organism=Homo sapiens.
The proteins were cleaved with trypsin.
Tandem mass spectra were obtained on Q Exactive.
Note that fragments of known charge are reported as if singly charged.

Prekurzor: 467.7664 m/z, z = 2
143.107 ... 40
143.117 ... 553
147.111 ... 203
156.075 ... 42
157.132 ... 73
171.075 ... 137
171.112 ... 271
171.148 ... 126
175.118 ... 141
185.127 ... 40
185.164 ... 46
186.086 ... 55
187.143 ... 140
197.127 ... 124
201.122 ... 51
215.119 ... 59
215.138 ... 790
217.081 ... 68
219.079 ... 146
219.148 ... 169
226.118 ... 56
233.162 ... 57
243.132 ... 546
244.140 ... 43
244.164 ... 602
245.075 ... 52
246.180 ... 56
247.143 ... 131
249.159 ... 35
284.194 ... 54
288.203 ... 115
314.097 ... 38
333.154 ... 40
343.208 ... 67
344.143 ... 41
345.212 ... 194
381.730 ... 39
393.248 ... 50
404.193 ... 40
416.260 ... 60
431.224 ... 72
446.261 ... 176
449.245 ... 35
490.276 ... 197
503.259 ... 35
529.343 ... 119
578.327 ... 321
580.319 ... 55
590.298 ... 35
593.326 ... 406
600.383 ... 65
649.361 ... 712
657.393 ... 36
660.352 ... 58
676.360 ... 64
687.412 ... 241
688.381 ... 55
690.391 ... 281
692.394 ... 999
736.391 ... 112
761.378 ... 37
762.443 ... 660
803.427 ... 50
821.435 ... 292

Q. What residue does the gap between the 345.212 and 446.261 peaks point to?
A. Observed 101.049, residue mass 101.048, matched to threonine (T).

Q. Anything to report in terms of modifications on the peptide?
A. No, none to report.

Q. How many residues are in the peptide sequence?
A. A total of 8 residues.

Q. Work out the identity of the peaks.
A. 147.111 (y1), 215.119 (y4-NH3++), 215.138 (a2), 219.148 (int. VF-CO), 243.132 (b2), 244.164 (y2), 247.143 (int. VF), 345.212 (y3), 446.261 (y4), 593.326 (y5), 692.394 (y6), 803.427 (y7-H2O), 821.435 (y7)

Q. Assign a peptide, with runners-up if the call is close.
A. LEVFTTPK, secure